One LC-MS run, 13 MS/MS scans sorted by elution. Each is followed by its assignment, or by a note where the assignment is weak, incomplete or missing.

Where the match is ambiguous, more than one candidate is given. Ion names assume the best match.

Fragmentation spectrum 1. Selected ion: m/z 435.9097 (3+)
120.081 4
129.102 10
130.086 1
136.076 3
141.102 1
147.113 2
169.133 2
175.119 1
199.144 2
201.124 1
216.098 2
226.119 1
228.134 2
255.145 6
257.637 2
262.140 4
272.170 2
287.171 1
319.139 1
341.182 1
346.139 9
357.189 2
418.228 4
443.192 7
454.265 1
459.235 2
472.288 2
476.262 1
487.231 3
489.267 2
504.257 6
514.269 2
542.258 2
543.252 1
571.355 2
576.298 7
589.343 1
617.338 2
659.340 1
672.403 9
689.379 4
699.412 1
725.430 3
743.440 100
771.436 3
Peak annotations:
y1-H2O 129.102
y6 576.298
b4 504.257
y2 262.140
y7 689.379
y4 418.228
imm F 120.081
b4-NH3 487.231
y5 489.267
y1 147.113
b5 617.338
b3 357.189
a4 476.262
a5 589.343
b2-NH3 226.119
y1-NH3 130.086
Suggested sequence: (+57.02)-KGNFILSAGVDK
Match confidence: 65%
Not ruled out: K(+57.02)GNFILSAGVDK - 5%
The site of the modification is ambiguous.

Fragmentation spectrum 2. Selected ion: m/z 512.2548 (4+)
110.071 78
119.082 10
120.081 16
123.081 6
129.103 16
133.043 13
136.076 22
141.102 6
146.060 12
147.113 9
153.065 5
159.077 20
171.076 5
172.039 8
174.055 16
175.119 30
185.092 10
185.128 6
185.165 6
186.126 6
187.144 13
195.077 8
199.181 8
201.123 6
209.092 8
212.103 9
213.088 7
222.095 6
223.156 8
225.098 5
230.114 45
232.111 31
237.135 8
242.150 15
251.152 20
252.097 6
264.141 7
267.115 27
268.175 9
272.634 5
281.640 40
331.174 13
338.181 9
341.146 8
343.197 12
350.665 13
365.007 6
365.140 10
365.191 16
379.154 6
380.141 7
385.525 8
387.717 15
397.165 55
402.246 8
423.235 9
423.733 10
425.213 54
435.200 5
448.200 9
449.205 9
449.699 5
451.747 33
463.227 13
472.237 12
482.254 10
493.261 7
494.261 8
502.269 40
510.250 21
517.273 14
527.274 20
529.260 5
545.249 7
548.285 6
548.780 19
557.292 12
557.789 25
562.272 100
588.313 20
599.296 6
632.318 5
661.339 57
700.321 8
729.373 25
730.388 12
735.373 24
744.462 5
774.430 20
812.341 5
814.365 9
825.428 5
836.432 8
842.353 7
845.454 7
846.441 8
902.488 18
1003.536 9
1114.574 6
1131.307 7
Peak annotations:
y4 562.272
imm H 110.071
y5 661.339
b3 397.165
y3 425.213
internal-TQ 230.114
y4^2 281.640
y9^2 502.269
y8^2 451.747
a2 232.111
y1 175.119
y10-NH3^2 557.789
imm Y 136.076
b4 510.250
internal-TG 159.077
internal-HI 251.152
y6 774.430
y8 902.488
internal-GAL 242.150
y6^2 387.717
y5^2 331.174
b5^2 350.665
a1 133.043
y10-H2O^2 557.292
internal-TGAL 343.197
y7^2 iso1 423.733
a4 482.254
y7^2 423.235
b7-H2O^2 449.205
y9 1003.536
internal-TQ-H2O 212.103
b6 814.365
y2 338.181
internal-VH 237.135
internal-HI-CO 223.156
b5 700.321
y7 845.454
y9-H2O^2 493.261
y4-NH3 545.249
b3-H2O 379.154
internal-AL 185.128
y10-NH3 1114.574
b7-NH3^2 449.699
y14^2 825.428
internal-HS 225.098
y4-H2O^2 272.634
Suggested sequence: C(+57.02)VHIW(+3.99)NTQTGALVHSYR
Match confidence: 90%

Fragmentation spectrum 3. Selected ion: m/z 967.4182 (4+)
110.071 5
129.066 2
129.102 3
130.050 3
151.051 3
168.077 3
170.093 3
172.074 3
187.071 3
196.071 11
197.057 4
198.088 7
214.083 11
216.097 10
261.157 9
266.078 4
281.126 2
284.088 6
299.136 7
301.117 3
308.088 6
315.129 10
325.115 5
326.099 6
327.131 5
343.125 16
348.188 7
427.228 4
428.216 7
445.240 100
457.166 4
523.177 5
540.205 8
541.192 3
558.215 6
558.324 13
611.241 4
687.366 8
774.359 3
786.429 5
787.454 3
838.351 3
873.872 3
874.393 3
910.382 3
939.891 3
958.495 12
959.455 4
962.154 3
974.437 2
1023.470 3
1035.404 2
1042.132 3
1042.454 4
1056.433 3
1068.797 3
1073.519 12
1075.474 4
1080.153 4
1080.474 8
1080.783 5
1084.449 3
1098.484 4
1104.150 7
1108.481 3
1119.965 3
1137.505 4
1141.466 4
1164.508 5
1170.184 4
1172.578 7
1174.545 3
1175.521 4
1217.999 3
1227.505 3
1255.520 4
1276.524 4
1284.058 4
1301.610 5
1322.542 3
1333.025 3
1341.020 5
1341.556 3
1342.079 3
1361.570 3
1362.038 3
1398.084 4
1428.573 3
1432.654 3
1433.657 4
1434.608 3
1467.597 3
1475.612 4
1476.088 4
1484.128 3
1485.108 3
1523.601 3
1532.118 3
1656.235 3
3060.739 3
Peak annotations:
y4 445.240
b3 343.125
y5 558.324
y9 958.495
y10 1073.519
b2 214.083
b2-H2O 196.071
internal-NT 216.097
a3 315.129
y2 261.157
b5-H2O 540.205
y6 687.366
y3 348.188
y11 1172.578
y4-NH3 428.216
internal-PSN 299.136
internal-NT-H2O 198.088
b5 558.215
b3-NH3 326.099
b3-H2O 325.115
imm H 110.071
y12 1301.610
y7 786.429
y4-H2O 427.228
y30^3 1080.153
y32^3 1137.505
y23^2 1284.058
b4 457.166
b6-H2O 611.241
y33^3 1175.521
b2-NH3 197.057
b32^3 1141.466
y13 iso1 1433.657
internal-GEN 301.117
y1-H2O 129.102
b23^2 1217.999
y13 1432.654
internal-GE 187.071
b5-NH3 541.192
b29-H2O^2 1532.118
b18-NH3^2 910.382
y29^3 1042.132
y20^2 1108.481
a1 129.066
internal-PSN-H2O 281.126
Suggested sequence: (+42.01)-NGENTANGEENGAHTIANNHTDMMEVDGDVEIPSNK
Match confidence: 80%

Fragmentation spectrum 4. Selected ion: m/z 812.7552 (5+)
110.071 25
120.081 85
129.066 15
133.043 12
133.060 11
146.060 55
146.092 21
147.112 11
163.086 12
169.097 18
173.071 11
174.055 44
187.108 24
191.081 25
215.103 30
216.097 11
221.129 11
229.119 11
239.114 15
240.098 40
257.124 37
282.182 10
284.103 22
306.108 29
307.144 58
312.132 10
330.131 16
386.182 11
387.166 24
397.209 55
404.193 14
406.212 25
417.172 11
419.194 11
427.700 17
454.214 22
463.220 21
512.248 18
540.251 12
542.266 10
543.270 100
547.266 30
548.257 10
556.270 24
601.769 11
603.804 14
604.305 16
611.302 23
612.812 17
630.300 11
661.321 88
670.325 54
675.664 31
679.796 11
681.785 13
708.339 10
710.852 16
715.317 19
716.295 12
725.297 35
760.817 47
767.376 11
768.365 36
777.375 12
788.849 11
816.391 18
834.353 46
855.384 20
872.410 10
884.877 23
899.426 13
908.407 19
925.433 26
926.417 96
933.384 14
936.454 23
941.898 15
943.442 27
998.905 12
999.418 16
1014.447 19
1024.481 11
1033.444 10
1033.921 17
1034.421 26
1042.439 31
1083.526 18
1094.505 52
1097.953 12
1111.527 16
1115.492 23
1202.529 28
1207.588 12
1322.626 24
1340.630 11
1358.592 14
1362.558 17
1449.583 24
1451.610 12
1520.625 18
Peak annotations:
b8-NH3 926.417
b12-H2O^2 661.321
imm F 120.081
internal-PALD 397.209
b12^2 670.325
b10-NH3 1094.505
b2-NH3 240.098
b2 257.124
b14-H2O^2 768.365
b10-H2O^2 547.266
b8 943.442
b8-H2O 925.433
imm H 110.071
b10^2 556.270
b3-NH3 387.166
b12-NH3 1322.626
internal-PALDVD 611.302
b8-H2O^2 463.220
b7-NH3 855.384
b11^2 612.812
b7-H2O^2 427.700
b10 1111.527
b13-H2O^2 710.852
internal-DVD 330.131
b11-H2O^2 iso1 604.305
b2-H2O 239.114
b3 404.193
b11-H2O^2 603.804
b11-NH3 1207.588
b14^2 777.375
imm C(cam) 133.043
b3-H2O 386.182
b5-H2O 630.300
internal-PAL 282.182
b7 872.410
Suggested sequence: QQFPFHSAPALDVDWQN(+0.98)NTTFASC(+57.02)STDM(+15.99)C(+57.02)IHVC(+57.02)R with an M+2 precursor
Match confidence: 25%
Not ruled out: QQFPFHSAPALDVDWQNN(+0.98)TTFASC(+57.02)STDM(+15.99)C(+57.02)IHVC(+57.02)R with an M+2 precursor - 20%; QQFPFHSAPALDVDWQNNTTFASC(+57.02)STDM(+15.99)C(+57.02)IHVC(+57.02)R with an M+3 precursor - 10%; QQFPFHSAPALDVDWQ(+0.98)NNTTFASC(+57.02)STDM(+15.99)C(+57.02)IHVC(+57.02)R with an M+2 precursor - 5%
The extra dalton could be deamidation or an isotope peak.

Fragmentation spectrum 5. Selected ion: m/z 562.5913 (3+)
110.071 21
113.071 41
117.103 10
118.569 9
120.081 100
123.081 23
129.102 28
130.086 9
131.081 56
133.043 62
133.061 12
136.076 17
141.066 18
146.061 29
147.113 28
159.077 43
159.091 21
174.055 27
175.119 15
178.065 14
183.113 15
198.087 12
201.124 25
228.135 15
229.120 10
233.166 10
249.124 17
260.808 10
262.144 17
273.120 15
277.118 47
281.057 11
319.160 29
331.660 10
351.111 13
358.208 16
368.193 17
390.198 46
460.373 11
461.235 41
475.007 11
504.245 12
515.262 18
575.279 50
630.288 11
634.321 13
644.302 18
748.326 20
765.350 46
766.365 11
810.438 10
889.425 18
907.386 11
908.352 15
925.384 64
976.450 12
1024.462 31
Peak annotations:
imm F 120.081
y8 925.384
imm C(cam) 133.043
a2 131.081
y6 575.279
internal-FE 277.118
y4 390.198
y7 765.350
b2 159.077
y5 461.235
y9 1024.462
y3 319.160
y1-H2O 129.102
y1 147.113
internal-EV-CO 201.124
imm W 159.091
y7-NH3 748.326
b6-H2O 515.262
b7-H2O 644.302
b2-H2O 141.066
y2 262.144
internal-FE-CO 249.124
b5-H2O 368.193
b4 273.120
y8-NH3 908.352
internal-GGI 228.135
internal-C(+57.02)W(+3.99) 351.111
b3-H2O 198.087
internal-EV 229.120
y1-NH3 130.086
Suggested sequence: GTGGIFEVC(+57.02)W(+3.99)NAAGDK
Match confidence: 90%

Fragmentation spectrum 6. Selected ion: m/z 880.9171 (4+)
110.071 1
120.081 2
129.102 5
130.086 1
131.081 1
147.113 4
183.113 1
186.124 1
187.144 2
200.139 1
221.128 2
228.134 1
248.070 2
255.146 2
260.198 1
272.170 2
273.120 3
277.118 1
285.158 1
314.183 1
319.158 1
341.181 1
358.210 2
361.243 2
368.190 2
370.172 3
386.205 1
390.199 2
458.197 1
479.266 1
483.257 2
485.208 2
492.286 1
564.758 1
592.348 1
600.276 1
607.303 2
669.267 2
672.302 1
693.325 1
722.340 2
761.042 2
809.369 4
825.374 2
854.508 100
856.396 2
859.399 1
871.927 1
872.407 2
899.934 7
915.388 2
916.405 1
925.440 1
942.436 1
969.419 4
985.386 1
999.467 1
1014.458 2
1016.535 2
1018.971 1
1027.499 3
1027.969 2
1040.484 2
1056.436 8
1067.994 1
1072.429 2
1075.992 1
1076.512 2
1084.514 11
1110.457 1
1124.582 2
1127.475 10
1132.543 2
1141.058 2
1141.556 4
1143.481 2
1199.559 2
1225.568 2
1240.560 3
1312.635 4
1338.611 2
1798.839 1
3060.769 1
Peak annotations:
b19^2 1084.514
y10 1127.475
y9 1056.436
b15^2 899.934
y1-H2O 129.102
y7 809.369
y8 969.419
b12 1312.635
b20^2 iso1 1141.556
y1 147.113
internal-PTGN 370.172
b18^2 1027.499
y11 1240.560
internal-TGN 273.120
b20^2 1141.058
b20^3 761.042
y8^2 485.208
b11 1199.559
b20-NH3^2 1132.543
imm F 120.081
y6 722.340
y5 607.303
b9 1014.458
b8 915.388
y3 361.243
a2 221.128
internal-PTGNL 483.257
b15 1798.839
imm H 110.071
y10-NH3 1110.457
y2 260.198
b19-NH3^2 1075.992
b6 672.302
b18-NH3^2 1018.971
b11^2 600.276
internal-VNA 285.158
b10^2 564.758
y4 492.286
internal-TGNL 386.205
b8^2 458.197
y1-NH3 130.086
Suggested sequence: TFQGHTNEVNAIK(+57.02)WDPTGNLLASC(+57.02)SDDMTLK
Match confidence: 55%
Not ruled out: TFQGHTNEVNAIKWD(+57.02)PTGNLLASC(+57.02)SDDMTLK - 20%
The site of the modification is ambiguous.

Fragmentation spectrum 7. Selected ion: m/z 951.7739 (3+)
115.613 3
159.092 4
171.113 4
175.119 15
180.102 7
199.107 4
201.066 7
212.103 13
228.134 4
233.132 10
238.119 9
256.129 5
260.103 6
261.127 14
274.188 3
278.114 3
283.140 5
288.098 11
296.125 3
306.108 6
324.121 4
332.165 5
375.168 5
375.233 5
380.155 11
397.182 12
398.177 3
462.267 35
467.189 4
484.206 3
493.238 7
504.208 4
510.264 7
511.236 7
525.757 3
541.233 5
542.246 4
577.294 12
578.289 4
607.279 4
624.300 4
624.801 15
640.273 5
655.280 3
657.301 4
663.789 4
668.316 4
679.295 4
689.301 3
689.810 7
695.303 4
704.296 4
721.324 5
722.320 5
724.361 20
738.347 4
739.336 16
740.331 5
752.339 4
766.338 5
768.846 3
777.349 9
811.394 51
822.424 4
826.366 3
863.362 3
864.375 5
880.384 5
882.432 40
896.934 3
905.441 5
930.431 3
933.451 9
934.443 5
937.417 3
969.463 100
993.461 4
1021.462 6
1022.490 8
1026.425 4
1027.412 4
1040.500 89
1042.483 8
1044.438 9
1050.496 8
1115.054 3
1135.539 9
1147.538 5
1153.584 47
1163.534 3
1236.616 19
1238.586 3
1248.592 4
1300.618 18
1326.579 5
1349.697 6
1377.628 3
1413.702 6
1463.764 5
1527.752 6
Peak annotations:
y9 969.463
y10 1040.500
y7 811.394
y11 1153.584
y8 882.432
y4 462.267
y6 724.361
y12-CH4SO 1236.616
y12 1300.618
y1 175.119
internal-LM(+15.99) 261.127
internal-NP 212.103
y5 577.294
internal-NPNA 397.182
b2-H2O 288.098
internal-LM(+15.99)-CO 233.132
internal-PTG-H2O 238.119
b10 1044.438
y10-H2O 1022.490
internal-PNANL 510.264
b2 306.108
y14 1527.752
y13 1413.702
y13-CH4SO 1349.697
y3 375.233
y17^2 905.441
internal-M(+15.99)LA 332.165
a3 375.168
b6-H2O 640.273
b13 1326.579
internal-PTG 256.129
internal-PNA 283.140
b4 504.208
internal-PT-CO 171.113
internal-PNANLM(+15.99) 657.301
b10-NH3 1027.412
b10-H2O 1026.425
internal-NL 228.134
internal-PT 199.107
imm W 159.092
y17-NH3^2 896.934
y2 274.188
a2 278.114
Suggested sequence: W(+31.99)SPTGPGTNNPNANLM(+15.99)LASASFDSTVR
Match confidence: 90%

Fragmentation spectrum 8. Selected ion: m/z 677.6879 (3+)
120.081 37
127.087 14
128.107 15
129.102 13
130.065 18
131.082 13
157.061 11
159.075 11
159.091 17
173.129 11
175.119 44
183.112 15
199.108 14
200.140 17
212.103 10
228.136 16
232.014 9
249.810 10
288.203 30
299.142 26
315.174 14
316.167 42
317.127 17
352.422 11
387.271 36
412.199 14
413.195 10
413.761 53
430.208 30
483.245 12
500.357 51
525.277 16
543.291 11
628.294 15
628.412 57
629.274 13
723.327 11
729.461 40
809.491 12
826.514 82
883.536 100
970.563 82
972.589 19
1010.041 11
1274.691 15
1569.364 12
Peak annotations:
y8 883.536
y7 826.514
y9 970.563
y5 628.412
y7^2 413.761
y4 500.357
y1 175.119
b2 316.167
y6 729.461
y3 387.271
y2 288.203
b3 430.208
internal-NL-CO 200.140
imm W 159.091
internal-W(+15.99)N 317.127
internal-NL 228.136
b4-H2O 525.277
internal-PT 199.108
b3-H2O 412.199
y7-NH3 809.491
b4 543.291
Suggested sequence: IW(+15.99)NLSENSTSGPTQLVLR
Match confidence: 75%

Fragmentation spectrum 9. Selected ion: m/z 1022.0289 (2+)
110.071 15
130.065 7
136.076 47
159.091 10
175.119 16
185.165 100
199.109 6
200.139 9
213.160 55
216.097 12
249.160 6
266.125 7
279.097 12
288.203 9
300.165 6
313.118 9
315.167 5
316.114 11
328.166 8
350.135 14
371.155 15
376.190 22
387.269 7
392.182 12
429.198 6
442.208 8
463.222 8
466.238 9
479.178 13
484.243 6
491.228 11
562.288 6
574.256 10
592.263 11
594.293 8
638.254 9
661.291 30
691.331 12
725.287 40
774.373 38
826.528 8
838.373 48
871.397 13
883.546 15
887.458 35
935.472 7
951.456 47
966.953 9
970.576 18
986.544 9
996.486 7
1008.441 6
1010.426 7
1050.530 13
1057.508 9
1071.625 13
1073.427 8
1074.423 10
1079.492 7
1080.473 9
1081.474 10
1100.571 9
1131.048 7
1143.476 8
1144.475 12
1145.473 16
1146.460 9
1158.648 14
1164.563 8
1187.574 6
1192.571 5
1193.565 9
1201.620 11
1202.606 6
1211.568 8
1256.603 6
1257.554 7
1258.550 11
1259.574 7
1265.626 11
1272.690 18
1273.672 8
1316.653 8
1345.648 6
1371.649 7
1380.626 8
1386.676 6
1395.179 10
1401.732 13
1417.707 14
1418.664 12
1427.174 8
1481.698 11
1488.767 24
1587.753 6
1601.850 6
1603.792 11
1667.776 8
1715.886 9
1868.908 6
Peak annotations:
y14 1488.767
y9 970.576
y12 1272.690
y1 175.119
y11 1158.648
y13 1401.732
y10 1071.625
imm W 159.091
y16 1715.886
y2 288.203
b3 442.208
b2 328.166
y3 387.269
y15 1601.850
Suggested sequence: (+27.99)-IWNLSENSTSGPTQLVLR
Match confidence: 80%

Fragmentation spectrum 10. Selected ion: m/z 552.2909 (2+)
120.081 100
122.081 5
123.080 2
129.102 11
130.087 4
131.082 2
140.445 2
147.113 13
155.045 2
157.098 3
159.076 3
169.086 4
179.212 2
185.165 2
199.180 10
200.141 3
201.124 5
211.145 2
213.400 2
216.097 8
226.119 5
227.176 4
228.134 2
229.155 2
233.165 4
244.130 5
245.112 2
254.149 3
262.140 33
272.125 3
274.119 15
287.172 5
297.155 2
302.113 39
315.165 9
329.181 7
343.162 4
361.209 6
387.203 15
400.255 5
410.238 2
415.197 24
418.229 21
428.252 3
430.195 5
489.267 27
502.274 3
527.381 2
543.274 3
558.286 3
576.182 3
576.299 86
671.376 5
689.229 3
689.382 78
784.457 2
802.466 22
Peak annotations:
imm F 120.081
y6 576.299
y7 689.382
b3 302.113
y2 262.140
y5 489.267
b4 415.197
y8 802.466
y4 418.229
a4 387.203
a3 274.119
y1 147.113
y1-H2O 129.102
internal-IL-CO 199.180
internal-SAGV 315.165
internal-SAG 216.097
internal-LSAG 329.181
y3 361.209
y2-H2O 244.130
y7-H2O 671.376
internal-LS 201.124
internal-IL 227.176
y1-NH3 130.087
internal-AGVD 343.162
y6-H2O 558.286
internal-GVD 272.125
internal-GV 157.098
internal-SA 159.076
internal-AGV 228.134
b2 155.045
y2-NH3 245.112
internal-SA-CO 131.082
y8-H2O 784.457
Suggested sequence: GN(-17.03)FILSAGVDK
Match confidence: 70%

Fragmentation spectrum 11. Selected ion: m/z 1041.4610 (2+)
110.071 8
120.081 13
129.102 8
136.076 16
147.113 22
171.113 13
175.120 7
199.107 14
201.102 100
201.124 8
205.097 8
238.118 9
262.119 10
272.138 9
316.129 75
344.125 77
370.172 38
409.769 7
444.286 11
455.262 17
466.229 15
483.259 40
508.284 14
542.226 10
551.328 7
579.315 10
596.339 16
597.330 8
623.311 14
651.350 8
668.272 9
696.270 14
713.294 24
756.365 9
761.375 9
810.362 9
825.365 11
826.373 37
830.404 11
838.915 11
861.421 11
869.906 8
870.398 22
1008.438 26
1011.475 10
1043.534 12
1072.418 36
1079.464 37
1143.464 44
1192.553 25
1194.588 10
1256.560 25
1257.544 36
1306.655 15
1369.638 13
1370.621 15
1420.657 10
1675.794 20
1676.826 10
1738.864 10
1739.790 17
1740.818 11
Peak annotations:
a1 201.102
b2 344.125
a2 316.129
y10 1143.464
internal-PTGNL 483.259
internal-PTGN 370.172
y10-CH4SO 1079.464
b7 826.373
y9 1072.418
b11 1257.544
y9-CH4SO 1008.438
y11-CH4SO 1192.553
y11 1256.560
b6 713.294
y1 147.113
internal-PTGNLL 596.339
internal-PT 199.107
y5 623.311
y4 508.284
b6-NH3 696.270
y12 1369.638
internal-PT-CO 171.113
y4-CH4SO 444.286
y7 825.365
b4 542.226
y7-CH4SO 761.375
y1-H2O 129.102
y16^2 869.906
Suggested sequence: (+42.01)-WDPTGNLLASC(+57.02)SDDM(+15.99)TLK
Match confidence: 90%

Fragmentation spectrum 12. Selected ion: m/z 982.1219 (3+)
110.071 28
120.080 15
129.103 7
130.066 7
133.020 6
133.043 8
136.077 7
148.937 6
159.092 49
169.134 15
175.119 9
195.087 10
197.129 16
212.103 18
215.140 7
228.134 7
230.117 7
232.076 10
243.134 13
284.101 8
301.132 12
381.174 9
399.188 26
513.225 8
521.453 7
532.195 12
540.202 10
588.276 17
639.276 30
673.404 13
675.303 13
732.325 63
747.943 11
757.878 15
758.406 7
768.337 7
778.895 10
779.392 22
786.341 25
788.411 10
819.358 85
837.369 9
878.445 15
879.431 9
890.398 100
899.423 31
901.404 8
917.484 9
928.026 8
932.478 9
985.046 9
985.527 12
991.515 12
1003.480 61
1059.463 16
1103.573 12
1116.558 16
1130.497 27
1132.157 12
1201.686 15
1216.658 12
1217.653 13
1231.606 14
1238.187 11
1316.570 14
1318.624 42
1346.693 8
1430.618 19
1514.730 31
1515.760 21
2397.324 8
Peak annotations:
y10 890.398
y9 819.358
y8 732.325
y11 1003.480
imm W 159.092
y14 1318.624
y16 1514.730
b8 899.423
b6 639.276
imm H 110.071
b10 1130.497
internal-PVSD 399.188
b7 786.341
b12 1430.618
internal-NP 212.103
y6 588.276
internal-PV 197.129
y12 1116.558
b9 1059.463
internal-PV-CO 169.134
y16^2 757.878
imm F 120.080
y13 1231.606
b11 1316.570
y7 675.303
internal-WN 301.132
internal-C(+57.02)AWN 532.195
b2 195.087
internal-C(+57.02)A 232.076
b5 540.202
y1 175.119
imm C(cam) 133.043
b7-H2O 768.337
Suggested sequence: GHESEVFIC(+57.02)AWNPVSDLLASGSGD(-18.01)STAR
Match confidence: 35%
Not ruled out: GHESEVFIC(+57.02)AWNPVSDLLASGSGDST(-18.01)AR - 30%; GHESEVFIC(+57.02)AWNPVSDLLASGSGDS(-18.01)TAR - 20%
The site of the modification is ambiguous.

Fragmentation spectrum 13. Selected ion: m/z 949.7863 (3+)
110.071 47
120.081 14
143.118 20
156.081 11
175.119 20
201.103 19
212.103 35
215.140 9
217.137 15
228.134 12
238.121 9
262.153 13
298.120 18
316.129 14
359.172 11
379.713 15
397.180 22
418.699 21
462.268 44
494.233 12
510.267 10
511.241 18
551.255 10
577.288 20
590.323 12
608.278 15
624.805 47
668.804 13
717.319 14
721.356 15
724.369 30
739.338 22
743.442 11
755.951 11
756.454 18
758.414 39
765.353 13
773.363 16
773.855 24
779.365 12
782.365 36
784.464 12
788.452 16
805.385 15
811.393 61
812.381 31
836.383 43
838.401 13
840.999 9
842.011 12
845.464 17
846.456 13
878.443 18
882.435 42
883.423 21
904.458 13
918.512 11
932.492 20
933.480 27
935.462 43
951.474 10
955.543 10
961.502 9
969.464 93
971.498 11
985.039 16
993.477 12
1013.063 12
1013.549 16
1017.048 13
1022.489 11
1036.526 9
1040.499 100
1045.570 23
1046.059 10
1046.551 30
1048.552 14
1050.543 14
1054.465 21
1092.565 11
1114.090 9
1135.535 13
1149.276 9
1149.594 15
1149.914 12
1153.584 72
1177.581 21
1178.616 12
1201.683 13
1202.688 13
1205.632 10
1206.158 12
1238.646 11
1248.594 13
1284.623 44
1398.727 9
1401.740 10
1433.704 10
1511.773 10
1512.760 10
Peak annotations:
y10 1040.499
y9 969.464
y11 1153.584
y7 811.393
y12 1284.623
y4 462.268
y8 882.435
internal-GPG 212.103
y6 724.369
internal-NPNA 397.180
b10 1054.465
y1 175.119
y5 577.288
a1 201.103
b2-H2O 298.120
imm F 120.081
b2 316.129
internal-NLM 359.172
y10-H2O 1022.489
internal-PNANL 510.267
y14 1511.773
Suggested sequence: (+42.01)-WSPTGPGTNNPNANLMLASASFDSTVR
Match confidence: 85%

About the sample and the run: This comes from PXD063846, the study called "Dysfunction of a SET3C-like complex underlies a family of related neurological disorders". Taxonomy: Mus musculus. Conditions of this sample: strain: Flp-In T-REx 293; material: cells; genotype: TBLR1 knockout; treatment: bait: wild-type TBLR1-mCherry. The protease used was trypsin. Fragment ions were generated by HCD.